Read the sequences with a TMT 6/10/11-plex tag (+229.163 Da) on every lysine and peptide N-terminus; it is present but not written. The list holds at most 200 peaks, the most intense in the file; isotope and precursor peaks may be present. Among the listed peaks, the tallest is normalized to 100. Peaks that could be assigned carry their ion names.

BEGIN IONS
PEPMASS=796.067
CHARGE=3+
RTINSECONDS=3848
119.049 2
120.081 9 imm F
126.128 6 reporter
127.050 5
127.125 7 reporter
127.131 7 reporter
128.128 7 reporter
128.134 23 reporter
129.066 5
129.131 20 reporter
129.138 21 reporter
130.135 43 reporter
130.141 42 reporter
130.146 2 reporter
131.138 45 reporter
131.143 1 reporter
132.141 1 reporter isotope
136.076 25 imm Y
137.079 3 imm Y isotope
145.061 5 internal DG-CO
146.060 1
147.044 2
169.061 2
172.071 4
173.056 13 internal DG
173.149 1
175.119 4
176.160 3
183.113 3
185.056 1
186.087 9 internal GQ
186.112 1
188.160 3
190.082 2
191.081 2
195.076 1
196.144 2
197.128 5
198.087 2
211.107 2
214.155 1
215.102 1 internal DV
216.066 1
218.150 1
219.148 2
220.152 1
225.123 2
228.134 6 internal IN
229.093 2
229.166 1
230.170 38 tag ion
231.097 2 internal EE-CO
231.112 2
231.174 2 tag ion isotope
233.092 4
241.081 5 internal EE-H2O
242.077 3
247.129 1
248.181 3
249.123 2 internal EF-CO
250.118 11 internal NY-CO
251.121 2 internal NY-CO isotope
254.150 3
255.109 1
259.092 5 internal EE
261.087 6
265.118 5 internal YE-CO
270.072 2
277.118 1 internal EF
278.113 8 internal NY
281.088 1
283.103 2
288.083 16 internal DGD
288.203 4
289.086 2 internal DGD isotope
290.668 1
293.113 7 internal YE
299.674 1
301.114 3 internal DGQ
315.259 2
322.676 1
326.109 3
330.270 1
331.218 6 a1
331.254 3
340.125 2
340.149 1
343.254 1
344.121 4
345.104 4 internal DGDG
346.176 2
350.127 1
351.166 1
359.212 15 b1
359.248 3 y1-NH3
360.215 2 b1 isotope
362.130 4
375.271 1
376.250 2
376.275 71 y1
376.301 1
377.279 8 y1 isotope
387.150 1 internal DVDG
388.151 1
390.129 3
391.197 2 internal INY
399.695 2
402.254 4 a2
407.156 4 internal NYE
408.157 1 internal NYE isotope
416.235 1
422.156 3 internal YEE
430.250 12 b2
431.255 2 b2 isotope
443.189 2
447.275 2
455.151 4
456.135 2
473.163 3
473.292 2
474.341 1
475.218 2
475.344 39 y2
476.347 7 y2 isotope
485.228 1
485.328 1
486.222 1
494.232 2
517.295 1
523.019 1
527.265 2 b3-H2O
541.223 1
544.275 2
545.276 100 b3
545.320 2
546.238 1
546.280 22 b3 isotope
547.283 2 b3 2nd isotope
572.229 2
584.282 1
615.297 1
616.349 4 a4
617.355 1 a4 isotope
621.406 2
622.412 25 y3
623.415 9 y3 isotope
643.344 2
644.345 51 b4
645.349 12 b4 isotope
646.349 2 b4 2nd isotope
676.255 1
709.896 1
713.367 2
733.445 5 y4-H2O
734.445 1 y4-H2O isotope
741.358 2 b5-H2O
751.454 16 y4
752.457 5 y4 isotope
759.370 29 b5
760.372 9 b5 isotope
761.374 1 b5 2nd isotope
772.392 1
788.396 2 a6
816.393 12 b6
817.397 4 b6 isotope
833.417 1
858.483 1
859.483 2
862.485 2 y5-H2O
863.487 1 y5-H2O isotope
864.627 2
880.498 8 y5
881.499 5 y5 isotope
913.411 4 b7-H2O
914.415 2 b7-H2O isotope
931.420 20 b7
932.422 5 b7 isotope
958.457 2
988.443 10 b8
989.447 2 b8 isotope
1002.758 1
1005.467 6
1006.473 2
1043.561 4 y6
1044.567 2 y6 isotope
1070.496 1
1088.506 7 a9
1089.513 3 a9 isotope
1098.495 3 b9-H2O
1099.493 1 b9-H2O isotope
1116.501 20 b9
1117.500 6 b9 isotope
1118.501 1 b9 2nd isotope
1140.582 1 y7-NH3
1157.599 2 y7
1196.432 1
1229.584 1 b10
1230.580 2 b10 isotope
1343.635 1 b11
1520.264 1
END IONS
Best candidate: EADVDGDGQINYEEFVK
Posterior probability: 0.99
Runners-up: none close
PTMs: only the fixed ones
Calculated monoisotopic mass: 2385.1742 Da
Share of listed intensity explained: 83%
Backbone bonds with an ion: 16 of 16
Measured neutral mass: 2385.179 Da
Order taken from the database: none

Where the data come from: Origin (species): Lathyrus oleraceus subsp. oleraceus. The sample: material: seed protein isolate. Proteolytic enzyme: trypsin. MS2 spectra: HCD, acquired on Q Exactive.